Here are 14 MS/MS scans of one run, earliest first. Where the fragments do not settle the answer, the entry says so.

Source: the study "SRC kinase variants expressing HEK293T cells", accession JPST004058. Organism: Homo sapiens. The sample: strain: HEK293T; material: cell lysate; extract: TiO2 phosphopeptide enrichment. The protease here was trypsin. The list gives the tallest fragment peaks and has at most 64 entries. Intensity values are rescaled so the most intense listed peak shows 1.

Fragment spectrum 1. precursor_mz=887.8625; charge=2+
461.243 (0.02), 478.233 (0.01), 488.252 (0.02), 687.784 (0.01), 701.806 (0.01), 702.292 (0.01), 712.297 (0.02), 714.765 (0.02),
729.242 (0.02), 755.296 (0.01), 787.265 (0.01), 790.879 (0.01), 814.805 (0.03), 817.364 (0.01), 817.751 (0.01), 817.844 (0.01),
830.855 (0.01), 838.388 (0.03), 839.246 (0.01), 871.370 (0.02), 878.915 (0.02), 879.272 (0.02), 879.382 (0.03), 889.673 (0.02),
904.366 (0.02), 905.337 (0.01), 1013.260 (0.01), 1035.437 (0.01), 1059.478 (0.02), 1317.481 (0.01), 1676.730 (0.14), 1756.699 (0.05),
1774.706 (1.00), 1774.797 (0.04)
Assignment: YRSS(ph)PTVYNS(ph)PTDK (confidence 20%) / YRS(ph)SPTVYNS(ph)PTDK (confidence 10%) / YRSS(ph)PTVY(ph)NSPTDK (confidence 5%) / YRSS(ph)PTVYNSPT(ph)DK (confidence 5%)
Peak assignments, assuming the first: prec at 1774.71, b13^2 at 814.81, b7 at 871.37

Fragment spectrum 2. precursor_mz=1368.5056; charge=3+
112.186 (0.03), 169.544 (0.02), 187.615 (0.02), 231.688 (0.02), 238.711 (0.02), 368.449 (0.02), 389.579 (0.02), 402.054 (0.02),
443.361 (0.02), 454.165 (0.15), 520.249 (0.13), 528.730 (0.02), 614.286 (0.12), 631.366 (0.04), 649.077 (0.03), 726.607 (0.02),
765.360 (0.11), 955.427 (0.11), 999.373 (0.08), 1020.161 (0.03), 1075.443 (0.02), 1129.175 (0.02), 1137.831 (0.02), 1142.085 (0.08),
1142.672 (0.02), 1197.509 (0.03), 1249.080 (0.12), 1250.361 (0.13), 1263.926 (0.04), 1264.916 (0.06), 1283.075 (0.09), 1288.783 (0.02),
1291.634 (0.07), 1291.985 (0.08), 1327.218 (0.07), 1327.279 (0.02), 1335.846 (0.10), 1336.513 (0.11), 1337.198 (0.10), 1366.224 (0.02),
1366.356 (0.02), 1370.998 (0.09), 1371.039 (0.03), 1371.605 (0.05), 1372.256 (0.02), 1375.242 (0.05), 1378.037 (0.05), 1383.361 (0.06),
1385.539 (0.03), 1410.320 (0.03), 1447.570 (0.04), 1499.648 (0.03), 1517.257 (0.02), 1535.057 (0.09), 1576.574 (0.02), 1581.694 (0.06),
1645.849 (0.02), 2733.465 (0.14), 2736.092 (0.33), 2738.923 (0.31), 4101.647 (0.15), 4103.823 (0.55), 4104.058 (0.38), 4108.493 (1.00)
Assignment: no reliable match

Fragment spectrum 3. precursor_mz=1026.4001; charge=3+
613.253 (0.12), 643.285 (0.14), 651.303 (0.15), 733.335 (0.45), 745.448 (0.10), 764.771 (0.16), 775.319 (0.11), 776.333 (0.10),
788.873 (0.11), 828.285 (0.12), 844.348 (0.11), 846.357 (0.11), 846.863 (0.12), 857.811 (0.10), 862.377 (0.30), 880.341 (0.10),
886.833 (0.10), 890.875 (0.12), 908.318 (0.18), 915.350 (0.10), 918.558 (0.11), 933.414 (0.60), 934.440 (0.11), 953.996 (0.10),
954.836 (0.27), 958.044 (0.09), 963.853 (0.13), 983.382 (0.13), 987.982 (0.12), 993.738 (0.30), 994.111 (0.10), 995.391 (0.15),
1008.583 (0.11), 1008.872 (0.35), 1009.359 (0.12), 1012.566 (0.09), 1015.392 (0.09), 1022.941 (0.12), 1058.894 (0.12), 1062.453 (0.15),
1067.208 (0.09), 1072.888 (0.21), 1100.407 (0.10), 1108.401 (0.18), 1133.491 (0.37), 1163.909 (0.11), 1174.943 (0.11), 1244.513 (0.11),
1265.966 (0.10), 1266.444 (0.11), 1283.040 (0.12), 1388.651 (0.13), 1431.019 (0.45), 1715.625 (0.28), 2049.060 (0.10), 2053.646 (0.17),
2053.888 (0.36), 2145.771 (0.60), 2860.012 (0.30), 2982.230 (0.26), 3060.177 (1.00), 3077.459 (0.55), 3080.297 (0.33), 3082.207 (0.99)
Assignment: EGSS(ph)EKEEGEQEEGETEAEAEGEEAEAK (confidence 45%) / EGS(ph)SEKEEGEQEEGETEAEAEGEEAEAK (confidence 40%)
Peak assignments, assuming the first: y9 at 933.41, y7 at 733.34, y11 at 1133.49, prec-H3PO4^3 at 993.74, b26 at 2860.01, y8 at 862.38, b19^2 at 1072.89, b20^2 at 1108.40, b16^2 at 908.32, b13^2 at 764.77, y10 at 1062.45, b17-H2O^2 at 963.85, y27^3 at 983.38, y15^2 at 775.32, b21-H2O^2 at 1163.91, y12-H2O at 1244.51, b23^2 at 1265.97, b15^2 at 857.81

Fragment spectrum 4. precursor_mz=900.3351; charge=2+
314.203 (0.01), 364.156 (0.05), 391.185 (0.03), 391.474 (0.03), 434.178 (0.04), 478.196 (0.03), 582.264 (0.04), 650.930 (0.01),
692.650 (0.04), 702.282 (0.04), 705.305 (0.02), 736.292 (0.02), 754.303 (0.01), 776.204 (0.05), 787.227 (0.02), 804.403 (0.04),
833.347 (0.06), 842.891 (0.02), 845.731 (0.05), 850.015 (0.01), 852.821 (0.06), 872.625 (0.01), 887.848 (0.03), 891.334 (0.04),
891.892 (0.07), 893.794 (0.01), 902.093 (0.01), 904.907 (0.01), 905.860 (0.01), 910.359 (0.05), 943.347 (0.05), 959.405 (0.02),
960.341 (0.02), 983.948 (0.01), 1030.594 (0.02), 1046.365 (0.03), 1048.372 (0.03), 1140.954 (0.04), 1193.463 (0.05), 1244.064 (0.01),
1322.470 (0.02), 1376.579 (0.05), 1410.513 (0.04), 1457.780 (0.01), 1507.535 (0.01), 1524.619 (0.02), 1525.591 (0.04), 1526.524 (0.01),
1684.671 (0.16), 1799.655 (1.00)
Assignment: FQDSEFSS(ph)SQGEDEK (confidence 35%) / FQDSEFS(ph)SSQGEDEK (confidence 35%) / FQDSEFSSS(ph)QGEDEK (confidence 20%)
Peak assignments, assuming the first: prec at 1799.66, b8-H3PO4 at 910.36, prec-H2O^2 at 891.33, y3 at 391.19, y9 at 1046.37, b4 at 478.20, y6 at 705.31, b6-H2O at 736.29, y11 at 1322.47, y13-NH3 at 1507.54, b6 at 754.30

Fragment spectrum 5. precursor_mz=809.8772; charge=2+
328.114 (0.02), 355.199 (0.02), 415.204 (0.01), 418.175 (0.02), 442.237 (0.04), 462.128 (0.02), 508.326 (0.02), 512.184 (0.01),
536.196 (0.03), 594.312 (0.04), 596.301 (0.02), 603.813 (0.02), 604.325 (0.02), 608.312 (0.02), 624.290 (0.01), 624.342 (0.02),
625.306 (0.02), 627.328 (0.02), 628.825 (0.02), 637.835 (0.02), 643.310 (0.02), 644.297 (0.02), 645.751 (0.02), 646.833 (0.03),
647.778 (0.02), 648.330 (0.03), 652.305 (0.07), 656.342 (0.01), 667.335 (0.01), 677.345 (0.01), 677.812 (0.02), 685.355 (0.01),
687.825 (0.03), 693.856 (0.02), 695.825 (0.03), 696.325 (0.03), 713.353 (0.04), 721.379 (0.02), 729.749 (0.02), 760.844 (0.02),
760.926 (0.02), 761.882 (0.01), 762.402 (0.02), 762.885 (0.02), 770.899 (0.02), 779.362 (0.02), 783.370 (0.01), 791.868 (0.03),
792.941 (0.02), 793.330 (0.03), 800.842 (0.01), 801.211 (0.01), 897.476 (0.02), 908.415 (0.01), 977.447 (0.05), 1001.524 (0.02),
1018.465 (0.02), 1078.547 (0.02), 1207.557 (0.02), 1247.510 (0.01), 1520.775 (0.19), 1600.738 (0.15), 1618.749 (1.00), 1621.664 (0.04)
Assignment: LDSPAGTALS(ph)PSGHTK (confidence 55%) / LDSPAGTALSPS(ph)GHTK (confidence 25%) / LDSPAGTALSPSGHT(ph)K (confidence 5%)
Peak assignments, assuming the first: prec at 1618.75, y13^2 at 652.31, y9 at 977.45, b8 at 713.35, y4 at 442.24, y14^2 isotope at 696.33, y7 at 793.33, y14-H3PO4^2 at 646.83, y14^2 at 695.83, b15-H3PO4^2 at 687.83, y13-H2O^2 at 643.31, y6-H2O at 608.31, b7-H2O at 624.29, a8 at 685.36

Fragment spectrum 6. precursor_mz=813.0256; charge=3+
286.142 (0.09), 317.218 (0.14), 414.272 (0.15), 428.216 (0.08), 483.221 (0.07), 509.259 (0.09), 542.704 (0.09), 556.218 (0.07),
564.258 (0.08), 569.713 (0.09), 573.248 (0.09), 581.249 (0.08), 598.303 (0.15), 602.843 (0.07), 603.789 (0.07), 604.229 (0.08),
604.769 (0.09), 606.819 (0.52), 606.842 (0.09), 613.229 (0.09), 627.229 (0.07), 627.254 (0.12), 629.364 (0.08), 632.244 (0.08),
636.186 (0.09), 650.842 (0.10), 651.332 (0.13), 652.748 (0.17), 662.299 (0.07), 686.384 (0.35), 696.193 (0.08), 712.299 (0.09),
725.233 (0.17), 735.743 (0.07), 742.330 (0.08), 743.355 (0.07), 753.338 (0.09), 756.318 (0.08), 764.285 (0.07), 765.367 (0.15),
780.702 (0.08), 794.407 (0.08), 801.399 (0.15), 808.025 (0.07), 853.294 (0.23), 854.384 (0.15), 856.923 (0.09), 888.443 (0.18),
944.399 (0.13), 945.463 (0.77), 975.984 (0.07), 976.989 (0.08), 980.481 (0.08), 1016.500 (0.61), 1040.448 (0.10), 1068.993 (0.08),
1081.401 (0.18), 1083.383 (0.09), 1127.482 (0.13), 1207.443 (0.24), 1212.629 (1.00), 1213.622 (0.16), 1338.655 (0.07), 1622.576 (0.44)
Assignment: AC(cam)AS(ph)PSAQVEGSPVAGSDGSQPAVK (confidence 90%) / AC(cam)ASPS(ph)AQVEGSPVAGSDGSQPAVK (confidence 5%)
Cleavages seen: 13 of 24; Order taken from the database: A1-A7, G11-S12, P13-V14, S20-Q21, A23-K25
Peak assignments, assuming the first: y13 at 1212.63, y10 at 945.46, y11 at 1016.50, y13^2 at 606.82, y7 at 686.38, b12-H2O at 1207.44, b8 at 853.29, y9 at 888.44, b10 at 1081.40, b7 at 725.23, y13 isotope at 1213.62, y4 at 414.27, y13-NH3^2 at 598.30, b9-H3PO4 at 854.38, y8 at 801.40, y3 at 317.22, b12-H3PO4 at 1127.48, b7-H3PO4 at 627.25, b11-H3PO4 at 1040.45, y18^2 at 856.92, b6-H2O at 636.19, int VEG at 286.14, y6 at 629.36, int AQVE at 428.22, y16^2 at 743.36, b6-H3PO4 at 556.22, y21-NH3^2 at 975.98, y15-H2O at 1338.66

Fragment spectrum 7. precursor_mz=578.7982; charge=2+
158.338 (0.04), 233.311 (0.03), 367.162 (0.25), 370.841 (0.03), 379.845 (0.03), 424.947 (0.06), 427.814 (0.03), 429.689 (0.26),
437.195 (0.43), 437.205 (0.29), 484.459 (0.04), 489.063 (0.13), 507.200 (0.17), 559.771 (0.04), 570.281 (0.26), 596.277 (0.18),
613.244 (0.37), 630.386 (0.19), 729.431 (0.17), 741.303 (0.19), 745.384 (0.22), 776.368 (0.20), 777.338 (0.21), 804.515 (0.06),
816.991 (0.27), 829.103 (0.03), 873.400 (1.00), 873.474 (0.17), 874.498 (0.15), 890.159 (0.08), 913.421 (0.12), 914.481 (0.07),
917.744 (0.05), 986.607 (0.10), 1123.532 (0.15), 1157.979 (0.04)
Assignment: FIS(ph)ANQLKR (confidence 90%)
Cleavages seen: 3 of 8; Order taken from the database: F1-S3, A4-N5, L7-R9
Peak assignments: b5 at 613.24, prec-NH3^2 at 570.28, b6 at 741.30, y6 at 729.43

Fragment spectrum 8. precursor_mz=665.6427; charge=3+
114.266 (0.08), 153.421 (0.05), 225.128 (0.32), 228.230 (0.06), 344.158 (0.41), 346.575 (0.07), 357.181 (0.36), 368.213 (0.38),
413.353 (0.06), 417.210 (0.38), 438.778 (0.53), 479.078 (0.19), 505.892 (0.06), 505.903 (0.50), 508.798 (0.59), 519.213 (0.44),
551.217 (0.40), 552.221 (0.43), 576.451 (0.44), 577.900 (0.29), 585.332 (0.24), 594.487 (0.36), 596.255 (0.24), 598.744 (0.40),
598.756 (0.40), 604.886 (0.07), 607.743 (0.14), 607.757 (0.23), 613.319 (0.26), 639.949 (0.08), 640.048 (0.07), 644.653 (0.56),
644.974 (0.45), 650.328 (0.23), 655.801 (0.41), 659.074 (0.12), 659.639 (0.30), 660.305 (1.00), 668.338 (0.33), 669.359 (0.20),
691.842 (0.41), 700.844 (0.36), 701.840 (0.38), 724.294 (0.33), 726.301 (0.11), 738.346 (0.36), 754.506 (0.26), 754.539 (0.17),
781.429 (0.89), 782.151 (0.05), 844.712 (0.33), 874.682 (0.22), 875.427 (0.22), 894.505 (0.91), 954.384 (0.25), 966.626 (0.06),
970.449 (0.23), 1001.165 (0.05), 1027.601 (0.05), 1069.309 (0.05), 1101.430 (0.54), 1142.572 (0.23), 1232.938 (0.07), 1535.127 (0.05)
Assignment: SERPPTILM(ox)TEEPSS(ph)PK (confidence 75%) / SERPPTILM(ox)TEEPS(ph)SPK (confidence 15%)
Peak assignments, assuming the first: b8 at 894.51, b7 at 781.43, y9 at 1101.43, y9-CH4SO^2 at 519.21, b12-H2O^2 at 691.84, y9^2 at 551.22, y10-H2O^2 at 598.74, b12^2 at 700.84, b6 at 668.34, y6 at 724.29, prec-H2O^3 at 659.64, y8 at 954.38, b6-H2O at 650.33, y10^2 at 607.76

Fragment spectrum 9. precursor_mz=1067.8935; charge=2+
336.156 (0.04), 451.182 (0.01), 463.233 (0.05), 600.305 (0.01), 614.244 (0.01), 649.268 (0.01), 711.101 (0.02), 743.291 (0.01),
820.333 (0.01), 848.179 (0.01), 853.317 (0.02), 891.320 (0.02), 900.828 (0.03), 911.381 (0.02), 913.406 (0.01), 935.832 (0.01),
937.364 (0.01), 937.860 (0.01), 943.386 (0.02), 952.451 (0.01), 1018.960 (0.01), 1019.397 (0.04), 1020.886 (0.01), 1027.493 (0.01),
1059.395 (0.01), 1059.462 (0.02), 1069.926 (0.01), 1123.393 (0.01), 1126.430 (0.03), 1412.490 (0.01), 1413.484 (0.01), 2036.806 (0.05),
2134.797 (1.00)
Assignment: TYADYES(ph)VNEC(cam)MEGVC(cam)K (confidence 90%)
Cleavages seen: 9 of 16; Order taken from the database: T1-Y2, S7-V8, E10-C11, M12-E13, G14-K17
Peak assignments: y4 at 463.23, b3 at 336.16, y9 at 1126.43, b8-H3PO4 at 911.38, y14-H2O^2 at 891.32, b11 isotope at 1413.48, b6 at 743.29, y15^2 at 935.83, b9 at 1123.39, prec-NH3^2 at 1059.40, b5 at 614.24, b4 at 451.18, b11 at 1412.49

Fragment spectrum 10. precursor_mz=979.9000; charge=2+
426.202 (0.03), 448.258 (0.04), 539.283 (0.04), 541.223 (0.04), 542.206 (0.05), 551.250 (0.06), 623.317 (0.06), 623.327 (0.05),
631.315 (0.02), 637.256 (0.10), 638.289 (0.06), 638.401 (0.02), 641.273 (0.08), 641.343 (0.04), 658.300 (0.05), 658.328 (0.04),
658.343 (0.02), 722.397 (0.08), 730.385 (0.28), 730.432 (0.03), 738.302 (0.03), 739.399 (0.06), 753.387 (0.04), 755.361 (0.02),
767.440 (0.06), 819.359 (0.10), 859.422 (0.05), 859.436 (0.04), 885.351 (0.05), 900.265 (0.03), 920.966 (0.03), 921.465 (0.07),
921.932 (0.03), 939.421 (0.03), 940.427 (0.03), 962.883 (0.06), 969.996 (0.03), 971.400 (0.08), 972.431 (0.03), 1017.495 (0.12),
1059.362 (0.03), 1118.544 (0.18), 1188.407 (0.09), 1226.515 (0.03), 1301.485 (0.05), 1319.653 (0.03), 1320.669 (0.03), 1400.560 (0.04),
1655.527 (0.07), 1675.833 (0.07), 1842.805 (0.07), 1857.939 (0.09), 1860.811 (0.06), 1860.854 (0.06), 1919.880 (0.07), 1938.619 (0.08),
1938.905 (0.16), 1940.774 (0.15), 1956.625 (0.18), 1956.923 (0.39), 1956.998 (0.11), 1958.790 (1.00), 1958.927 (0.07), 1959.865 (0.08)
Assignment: QEETAVLEEDS(ph)ADWEK (confidence 90%)
Cleavages seen: 4 of 15; Order taken from the database: Q1-A5, E9-K16
Peak assignments: prec at 1958.79, y9 at 1188.41, b6-NH3 at 641.27, b5-NH3 at 542.21, b6 at 658.30, y10 at 1301.49, b5-H2O at 541.22, y11 at 1400.56, y8 at 1059.36

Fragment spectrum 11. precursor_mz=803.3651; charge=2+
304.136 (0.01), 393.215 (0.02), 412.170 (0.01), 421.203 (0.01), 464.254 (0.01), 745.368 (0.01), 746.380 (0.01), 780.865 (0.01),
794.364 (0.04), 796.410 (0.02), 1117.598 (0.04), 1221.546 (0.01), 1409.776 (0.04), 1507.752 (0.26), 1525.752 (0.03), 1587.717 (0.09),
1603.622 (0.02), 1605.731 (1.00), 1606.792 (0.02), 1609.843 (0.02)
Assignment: RGS(ph)LTLTISGES(ph)PK (confidence 20%) / RGSLT(ph)LTISGES(ph)PK (confidence 10%) / RGSLTLT(ph)ISGES(ph)PK (confidence 10%) / RGSLTLTIS(ph)GES(ph)PK (confidence 5%)
Peak assignments, assuming the first: prec at 1605.73, prec-H2O^2 at 794.36

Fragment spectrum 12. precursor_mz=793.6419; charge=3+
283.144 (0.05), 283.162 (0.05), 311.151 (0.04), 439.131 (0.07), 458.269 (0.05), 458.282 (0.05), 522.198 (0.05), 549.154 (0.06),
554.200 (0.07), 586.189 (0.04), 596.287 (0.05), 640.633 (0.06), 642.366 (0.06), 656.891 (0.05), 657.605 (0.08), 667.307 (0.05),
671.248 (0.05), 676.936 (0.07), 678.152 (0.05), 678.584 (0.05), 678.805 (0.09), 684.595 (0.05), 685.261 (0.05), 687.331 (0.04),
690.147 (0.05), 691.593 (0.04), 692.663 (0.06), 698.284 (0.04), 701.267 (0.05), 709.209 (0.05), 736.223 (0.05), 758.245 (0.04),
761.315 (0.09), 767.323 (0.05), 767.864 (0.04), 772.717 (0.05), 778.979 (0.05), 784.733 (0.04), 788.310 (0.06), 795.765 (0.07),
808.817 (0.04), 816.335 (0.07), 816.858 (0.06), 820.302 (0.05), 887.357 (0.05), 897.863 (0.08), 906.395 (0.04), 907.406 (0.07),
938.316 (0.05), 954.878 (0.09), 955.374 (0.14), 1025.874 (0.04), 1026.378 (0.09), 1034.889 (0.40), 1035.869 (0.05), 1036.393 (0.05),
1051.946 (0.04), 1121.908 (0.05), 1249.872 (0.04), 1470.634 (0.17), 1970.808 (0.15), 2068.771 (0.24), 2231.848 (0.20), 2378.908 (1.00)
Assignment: FYC(cam)DYC(cam)DTY(ph)LTHDSPSVR (confidence 75%) / FYC(cam)DYC(cam)DTYLTHDS(ph)PSVR (confidence 10%)
Peak assignments, assuming the first: prec at 2378.91, y16^2 at 1034.89, y16 at 2068.77, y17 at 2231.85, y12 at 1470.63, y15^2 isotope at 955.37, y16-NH3^2 at 1026.38, y15^2 at 954.88, y4 at 458.27, a2 at 283.14, b4 at 586.19, y16-H2O^2 at 1025.87

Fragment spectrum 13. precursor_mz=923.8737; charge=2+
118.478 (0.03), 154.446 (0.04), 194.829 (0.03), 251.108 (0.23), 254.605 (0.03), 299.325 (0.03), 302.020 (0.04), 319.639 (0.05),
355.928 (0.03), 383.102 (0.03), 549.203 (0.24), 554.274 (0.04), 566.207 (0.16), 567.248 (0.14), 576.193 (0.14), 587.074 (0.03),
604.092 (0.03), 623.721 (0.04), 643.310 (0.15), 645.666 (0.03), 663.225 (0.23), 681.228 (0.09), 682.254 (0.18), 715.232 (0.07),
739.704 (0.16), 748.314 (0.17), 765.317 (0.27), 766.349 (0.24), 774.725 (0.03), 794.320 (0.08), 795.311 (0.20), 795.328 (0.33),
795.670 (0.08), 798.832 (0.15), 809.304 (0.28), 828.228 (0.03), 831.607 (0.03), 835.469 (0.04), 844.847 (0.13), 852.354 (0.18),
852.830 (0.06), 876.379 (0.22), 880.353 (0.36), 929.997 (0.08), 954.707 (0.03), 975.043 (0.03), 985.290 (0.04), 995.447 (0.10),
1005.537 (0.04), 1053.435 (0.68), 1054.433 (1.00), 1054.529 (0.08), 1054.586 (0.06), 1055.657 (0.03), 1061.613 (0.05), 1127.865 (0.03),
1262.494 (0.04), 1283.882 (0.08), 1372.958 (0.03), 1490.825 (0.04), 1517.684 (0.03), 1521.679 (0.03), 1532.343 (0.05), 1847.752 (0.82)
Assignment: SYGEEDIPFY(ph)SSSTGK (confidence 60%) / SYGEEDIPFYSSS(ph)TGK (confidence 10%) / SYGEEDIPFYSS(ph)STGK (confidence 10%) / SYGEEDIPFYSSST(ph)GK (confidence 5%)
Peak assignments, assuming the first: y9 at 1053.44, y15^2 at 880.35, y7 at 809.30, b2 at 251.11, b6-H2O at 663.23, b5 at 566.21, y14^2 at 798.83, b6 at 681.23, b7 at 794.32

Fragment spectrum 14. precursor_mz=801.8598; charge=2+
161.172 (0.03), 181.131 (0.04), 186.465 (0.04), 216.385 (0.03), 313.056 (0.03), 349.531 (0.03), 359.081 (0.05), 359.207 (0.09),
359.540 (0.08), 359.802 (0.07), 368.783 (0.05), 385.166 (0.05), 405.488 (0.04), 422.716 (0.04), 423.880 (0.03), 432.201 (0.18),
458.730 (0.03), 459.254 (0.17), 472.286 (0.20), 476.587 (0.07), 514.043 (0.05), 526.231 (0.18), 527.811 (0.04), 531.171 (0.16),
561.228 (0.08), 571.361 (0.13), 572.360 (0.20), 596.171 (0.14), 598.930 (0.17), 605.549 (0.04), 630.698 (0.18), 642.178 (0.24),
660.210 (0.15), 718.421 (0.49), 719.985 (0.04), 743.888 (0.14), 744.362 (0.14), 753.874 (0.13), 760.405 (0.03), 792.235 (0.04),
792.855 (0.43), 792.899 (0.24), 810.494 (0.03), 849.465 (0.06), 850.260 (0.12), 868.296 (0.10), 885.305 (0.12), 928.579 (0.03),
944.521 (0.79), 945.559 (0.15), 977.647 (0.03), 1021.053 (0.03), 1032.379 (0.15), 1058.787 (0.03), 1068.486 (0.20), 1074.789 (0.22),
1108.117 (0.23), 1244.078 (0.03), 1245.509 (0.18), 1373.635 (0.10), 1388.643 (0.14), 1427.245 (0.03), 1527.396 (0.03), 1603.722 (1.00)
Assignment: DPGPT(ph)RT(ph)FTVVPR (confidence 40%)
Peak assignments: y6 at 718.42, prec-H2O^2 at 792.86, b8 at 1032.38, y5 at 571.36, b7 at 885.31